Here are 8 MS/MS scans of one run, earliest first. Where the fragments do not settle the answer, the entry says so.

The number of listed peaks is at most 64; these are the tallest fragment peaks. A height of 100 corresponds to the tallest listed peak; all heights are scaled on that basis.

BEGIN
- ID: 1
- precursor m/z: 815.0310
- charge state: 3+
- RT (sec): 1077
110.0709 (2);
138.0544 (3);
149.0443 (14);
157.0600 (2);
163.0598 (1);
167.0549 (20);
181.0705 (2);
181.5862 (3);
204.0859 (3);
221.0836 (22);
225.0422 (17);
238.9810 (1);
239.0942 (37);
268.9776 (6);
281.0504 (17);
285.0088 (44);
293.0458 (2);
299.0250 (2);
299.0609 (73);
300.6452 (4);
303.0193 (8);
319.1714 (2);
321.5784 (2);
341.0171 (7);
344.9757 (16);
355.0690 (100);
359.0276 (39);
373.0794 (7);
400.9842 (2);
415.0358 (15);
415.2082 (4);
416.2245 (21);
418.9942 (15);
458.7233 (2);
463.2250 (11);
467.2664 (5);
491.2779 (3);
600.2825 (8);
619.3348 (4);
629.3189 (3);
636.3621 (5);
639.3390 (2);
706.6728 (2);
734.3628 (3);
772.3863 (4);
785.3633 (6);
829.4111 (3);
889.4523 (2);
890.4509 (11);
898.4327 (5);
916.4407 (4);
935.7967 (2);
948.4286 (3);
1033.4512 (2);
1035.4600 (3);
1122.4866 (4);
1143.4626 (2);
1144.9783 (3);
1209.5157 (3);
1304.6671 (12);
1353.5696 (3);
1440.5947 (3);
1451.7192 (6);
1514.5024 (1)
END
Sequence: [+304.2071]-GEQH[+15.9949]GSSSGSSSSYGQHGSGSR
ID confidence: 40%
Neutral mass: 2442.071 Da
Fragment annotation:
H immonium: 110.07
y6++: 300.65
y3: 319.17
b5++: 415.21
b6++: 458.72
y5: 463.23
b2: 491.28
y6: 600.28
b3: 619.33
b4: 772.39
y8: 785.36
b5: 829.41
b6-H2O: 898.43
b6: 916.44
y9: 948.43
y10: 1035.46
y11: 1122.49
y12: 1209.52
y14: 1353.57
y15: 1440.59

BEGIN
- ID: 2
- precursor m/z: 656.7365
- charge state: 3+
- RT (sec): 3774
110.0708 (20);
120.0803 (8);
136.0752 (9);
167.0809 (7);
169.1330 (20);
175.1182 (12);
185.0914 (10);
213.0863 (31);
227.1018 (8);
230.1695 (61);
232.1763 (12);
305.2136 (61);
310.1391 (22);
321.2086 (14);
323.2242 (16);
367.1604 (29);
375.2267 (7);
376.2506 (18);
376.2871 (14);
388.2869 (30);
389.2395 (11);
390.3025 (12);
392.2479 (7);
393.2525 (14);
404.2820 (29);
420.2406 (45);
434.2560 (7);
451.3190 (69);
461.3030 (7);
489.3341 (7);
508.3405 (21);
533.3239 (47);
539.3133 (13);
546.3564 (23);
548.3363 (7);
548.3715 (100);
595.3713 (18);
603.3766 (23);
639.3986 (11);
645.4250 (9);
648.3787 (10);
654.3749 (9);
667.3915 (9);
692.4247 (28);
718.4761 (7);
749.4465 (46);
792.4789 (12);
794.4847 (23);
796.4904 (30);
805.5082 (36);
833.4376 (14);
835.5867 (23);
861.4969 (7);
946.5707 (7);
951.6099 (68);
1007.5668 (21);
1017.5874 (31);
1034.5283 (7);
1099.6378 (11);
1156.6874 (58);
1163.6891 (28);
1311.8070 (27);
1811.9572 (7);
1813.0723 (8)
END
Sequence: [+304.2071]-VK[+304.2071]DPN[+0.9840]SGLPK[+304.2071]
ID confidence: 98%
Calculated monoisotopic mass: 1967.1873 Da | Share of listed intensity explained: 32% | Protein match: Drebrin-like protein (Dbnl, Q62418) | Neutral mass: 1967.188 Da | Stretches of unproven order: K2-D3, P4-N5
Fragment annotation:
whole tag: 305.21
a1: 376.29
b1: 404.28
y1: 451.32
y2: 548.37
b7++: 654.37
y4: 718.48
y5: 805.51
b3: 951.61
y7: 1017.59
b5: 1163.69

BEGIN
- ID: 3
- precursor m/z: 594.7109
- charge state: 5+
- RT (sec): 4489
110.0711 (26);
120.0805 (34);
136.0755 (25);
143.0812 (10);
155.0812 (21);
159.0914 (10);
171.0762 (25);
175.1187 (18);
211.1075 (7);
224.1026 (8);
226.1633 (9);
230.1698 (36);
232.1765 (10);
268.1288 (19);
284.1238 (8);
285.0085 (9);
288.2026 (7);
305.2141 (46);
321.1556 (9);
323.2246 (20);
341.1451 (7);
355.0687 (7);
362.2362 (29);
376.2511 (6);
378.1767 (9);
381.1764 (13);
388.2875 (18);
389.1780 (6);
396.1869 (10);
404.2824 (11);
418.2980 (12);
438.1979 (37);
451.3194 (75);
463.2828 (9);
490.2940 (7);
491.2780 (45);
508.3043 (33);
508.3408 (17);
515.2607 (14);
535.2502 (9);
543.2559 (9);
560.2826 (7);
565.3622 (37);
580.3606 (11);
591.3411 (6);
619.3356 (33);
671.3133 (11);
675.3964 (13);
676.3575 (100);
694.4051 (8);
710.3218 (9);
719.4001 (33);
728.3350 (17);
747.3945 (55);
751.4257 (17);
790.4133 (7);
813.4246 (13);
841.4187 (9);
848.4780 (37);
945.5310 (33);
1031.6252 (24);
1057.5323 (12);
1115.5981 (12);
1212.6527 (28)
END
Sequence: [+304.2071]-GEQGAPGPSGFQGLP[+15.9949]GPP[+15.9949]GPPGEGGK[+304.2071]
ID confidence: 35%
Could also be: [+304.2071]-GEQGAP[+15.9949]GPSGFQGLPGPP[+15.9949]GPPGEGGK[+304.2071], 35%
Too few site-determining ions to place the modification firmly.
Neutral mass: 2968.518 Da
Fragment annotation, taking the likeliest candidate:
F immonium: 120.08
int(P[+15.9949]G-CO): 143.08
int(PG): 155.08
int(P[+15.9949]G): 171.08
int(PP[+15.9949]): 211.11
y1++: 226.16
int(P[+15.9949]GP): 268.13
int(PGE): 284.12
whole tag: 305.21
int(PGEG): 341.15
b1: 362.24
int(P[+15.9949]GPP[+15.9949]): 381.18
int(PGPSG): 396.19
int(P[+15.9949]GPP[+15.9949]G): 438.20
y1: 451.32
a2: 463.28
b2: 491.28
y2: 508.34
int(P[+15.9949]GPP[+15.9949]GP): 535.25
int(PGPSGF): 543.26
y3: 565.36
a3: 591.34
b3: 619.34
b4: 676.36
y4: 694.41
a5: 719.40
b5: 747.39
y5: 751.43
y6: 848.48
y7: 945.53
y9: 1115.60
y10: 1212.65

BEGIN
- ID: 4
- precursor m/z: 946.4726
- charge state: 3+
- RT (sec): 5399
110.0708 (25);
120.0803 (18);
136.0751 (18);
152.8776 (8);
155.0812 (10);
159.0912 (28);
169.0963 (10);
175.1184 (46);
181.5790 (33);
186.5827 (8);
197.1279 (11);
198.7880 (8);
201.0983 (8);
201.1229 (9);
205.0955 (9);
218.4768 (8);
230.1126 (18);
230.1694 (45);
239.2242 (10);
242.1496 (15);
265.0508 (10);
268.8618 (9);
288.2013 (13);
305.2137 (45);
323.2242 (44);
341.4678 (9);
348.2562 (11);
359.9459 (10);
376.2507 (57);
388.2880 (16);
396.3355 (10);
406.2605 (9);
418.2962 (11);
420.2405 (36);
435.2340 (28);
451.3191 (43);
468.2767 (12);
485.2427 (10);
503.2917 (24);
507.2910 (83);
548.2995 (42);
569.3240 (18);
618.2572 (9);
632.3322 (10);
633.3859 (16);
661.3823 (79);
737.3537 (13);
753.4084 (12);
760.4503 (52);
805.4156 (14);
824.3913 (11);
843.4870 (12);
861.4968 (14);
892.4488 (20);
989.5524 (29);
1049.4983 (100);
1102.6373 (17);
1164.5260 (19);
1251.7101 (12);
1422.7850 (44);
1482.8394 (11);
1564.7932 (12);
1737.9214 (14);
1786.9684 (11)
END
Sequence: [+304.2071]-DQLVTQLQWQEN[+0.9840]GPASSNTPYR
ID confidence: 90%
Calculated monoisotopic mass: 2836.3952 Da | Share of listed intensity explained: 43% | Protein match: Guanine nucleotide-exchange factor SEC12 (Preb, Q9WUQ2) | Neutral mass: 2836.396 Da | Stretches of unproven order: Q8-E11, G13-A15, S17-T19, P20-Y21
Fragment annotation:
Y immonium: 136.08
W immonium: 159.09
y1: 175.12
whole tag: 305.21
b1: 420.24
y3: 435.23
b2: 548.30
a3: 633.39
b3: 661.38
y6: 737.35
b4: 760.45
y7: 824.39
b5-H2O: 843.49
b5: 861.50
b6: 989.55
y10: 1049.50
b7: 1102.64
y11: 1164.53

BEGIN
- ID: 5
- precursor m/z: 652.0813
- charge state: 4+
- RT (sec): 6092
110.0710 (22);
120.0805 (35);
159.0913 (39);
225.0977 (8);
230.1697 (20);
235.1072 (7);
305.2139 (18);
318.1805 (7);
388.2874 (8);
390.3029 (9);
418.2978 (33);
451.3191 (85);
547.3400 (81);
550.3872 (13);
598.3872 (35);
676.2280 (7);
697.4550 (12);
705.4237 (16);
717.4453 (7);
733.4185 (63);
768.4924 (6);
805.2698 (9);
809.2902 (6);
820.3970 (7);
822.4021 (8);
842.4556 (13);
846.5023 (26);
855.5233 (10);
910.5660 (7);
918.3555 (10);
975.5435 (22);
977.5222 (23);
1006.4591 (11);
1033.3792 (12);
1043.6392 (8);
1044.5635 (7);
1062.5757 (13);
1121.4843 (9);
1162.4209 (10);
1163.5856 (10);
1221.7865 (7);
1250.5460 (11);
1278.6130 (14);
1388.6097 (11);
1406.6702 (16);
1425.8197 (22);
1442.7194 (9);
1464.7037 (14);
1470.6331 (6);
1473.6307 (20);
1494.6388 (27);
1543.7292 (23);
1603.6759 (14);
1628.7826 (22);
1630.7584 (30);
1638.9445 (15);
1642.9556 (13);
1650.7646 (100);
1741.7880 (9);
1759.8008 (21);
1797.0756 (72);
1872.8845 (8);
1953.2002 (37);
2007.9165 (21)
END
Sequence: [+304.2071]-IEWLESHQDADIEDFK[+304.2071] plus a sodium ion in place of a proton (+21.982 Da), site not determined
ID confidence: 90%
Protein match: Endoplasmic reticulum chaperone BiP (Hspa5, P20029) | Neutral mass: 2604.296 Da
Fragment annotation:
H immonium: 110.07
F immonium: 120.08
W immonium: 159.09
int(SH): 225.10
whole tag: 305.21
a1: 390.30
b1: 418.30
y1: 451.32
b2: 547.34
y2: 598.39
a3: 705.42
b3: 733.42
y4: 842.46
b4: 846.50
b5: 975.54
b6-H2O: 1044.56
b6: 1062.58
y7: 1163.59
y8: 1278.61
y9: 1406.67
b9: 1442.72
y10: 1543.73
y11: 1630.76
b11: 1650.76
y12-H2O: 1741.79
y12: 1759.80
y13: 1872.88
b14: 2007.92

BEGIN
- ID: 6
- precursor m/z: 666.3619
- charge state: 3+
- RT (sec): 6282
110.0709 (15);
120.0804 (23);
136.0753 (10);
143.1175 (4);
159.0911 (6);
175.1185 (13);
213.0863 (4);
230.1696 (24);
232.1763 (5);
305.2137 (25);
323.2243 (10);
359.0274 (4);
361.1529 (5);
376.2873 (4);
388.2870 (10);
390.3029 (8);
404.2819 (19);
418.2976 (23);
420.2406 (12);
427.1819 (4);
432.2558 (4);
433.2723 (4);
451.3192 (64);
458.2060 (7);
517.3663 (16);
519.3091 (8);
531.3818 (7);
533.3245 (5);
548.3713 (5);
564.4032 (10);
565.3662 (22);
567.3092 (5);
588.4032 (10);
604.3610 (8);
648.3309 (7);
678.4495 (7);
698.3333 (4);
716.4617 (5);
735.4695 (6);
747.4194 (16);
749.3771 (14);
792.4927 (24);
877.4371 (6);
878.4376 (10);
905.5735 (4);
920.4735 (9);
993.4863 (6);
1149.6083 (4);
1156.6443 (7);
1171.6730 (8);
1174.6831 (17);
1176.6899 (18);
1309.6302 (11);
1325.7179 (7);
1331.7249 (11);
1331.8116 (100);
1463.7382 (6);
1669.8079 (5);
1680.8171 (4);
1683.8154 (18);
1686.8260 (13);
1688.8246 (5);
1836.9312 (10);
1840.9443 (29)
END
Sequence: [+304.2071]-LDISDEFSEAIK[+304.2071] with a sodium ion in place of a proton (+21.982 Da) (unlocalised)
ID confidence: 40%
Neutral mass: 1996.064 Da
Fragment annotation:
F immonium: 120.08
whole tag: 305.21
a1: 390.30
b1: 418.30
y1: 451.32
b2: 533.32
y2: 564.40
y7: 1149.61

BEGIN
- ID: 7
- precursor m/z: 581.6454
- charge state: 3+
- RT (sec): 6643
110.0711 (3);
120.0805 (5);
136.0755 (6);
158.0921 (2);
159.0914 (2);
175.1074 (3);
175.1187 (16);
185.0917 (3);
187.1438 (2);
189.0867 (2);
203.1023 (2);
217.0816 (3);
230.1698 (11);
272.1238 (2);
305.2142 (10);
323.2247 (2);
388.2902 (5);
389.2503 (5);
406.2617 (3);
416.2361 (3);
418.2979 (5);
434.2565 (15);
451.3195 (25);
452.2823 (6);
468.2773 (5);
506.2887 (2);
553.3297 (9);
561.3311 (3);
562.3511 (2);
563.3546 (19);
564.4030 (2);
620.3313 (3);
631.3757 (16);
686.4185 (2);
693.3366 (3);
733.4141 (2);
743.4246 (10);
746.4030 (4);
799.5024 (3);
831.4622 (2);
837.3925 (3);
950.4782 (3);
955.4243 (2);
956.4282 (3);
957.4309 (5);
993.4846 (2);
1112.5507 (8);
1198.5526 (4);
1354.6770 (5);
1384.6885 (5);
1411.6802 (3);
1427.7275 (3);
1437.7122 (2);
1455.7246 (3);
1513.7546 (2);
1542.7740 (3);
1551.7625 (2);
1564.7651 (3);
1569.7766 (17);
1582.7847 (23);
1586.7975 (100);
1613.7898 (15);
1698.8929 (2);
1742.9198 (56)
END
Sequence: [+304.2071]-NSNILEDLETLR and a sodium ion in place of a proton (+21.982 Da), position not fixed by the fragments
ID confidence: 40%
Neutral mass: 1741.914 Da
Fragment annotation:
y1-NH3: 158.09
y1: 175.12
whole tag: 305.21
y3: 389.25
b2: 506.29
b3: 620.33
y5: 631.38
b4: 733.41
y6: 746.40
y8-NH3: 993.48
b7: 1112.55
b9: 1354.68
a10: 1427.73
b10-H2O: 1437.71
b10: 1455.72
precursor: 1742.92

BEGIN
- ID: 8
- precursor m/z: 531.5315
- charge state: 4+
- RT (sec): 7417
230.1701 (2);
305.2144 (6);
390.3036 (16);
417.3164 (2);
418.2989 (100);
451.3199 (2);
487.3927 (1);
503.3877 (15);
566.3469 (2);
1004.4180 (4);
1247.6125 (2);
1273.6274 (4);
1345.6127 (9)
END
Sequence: [+304.2071]-LIC[+57.0215]C[+57.0215]DILDVLDK[+304.2071] and a calcium ion in place of two protons (+37.947 Da), position not fixed by the fragments
ID confidence: 40%
Neutral mass: 2122.097 Da
Fragment annotation:
whole tag: 305.21
a1: 390.30
b1: 418.30
y1: 451.32
a2: 503.39
y2: 566.35
b8: 1345.61

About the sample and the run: The sample material stems from Mus musculus. The sample: material: chondrocytes; extract: total protein (unenriched); fraction: 10. The enzyme used for digestion was trypsin. Data acquired on Orbitrap Fusion Lumos.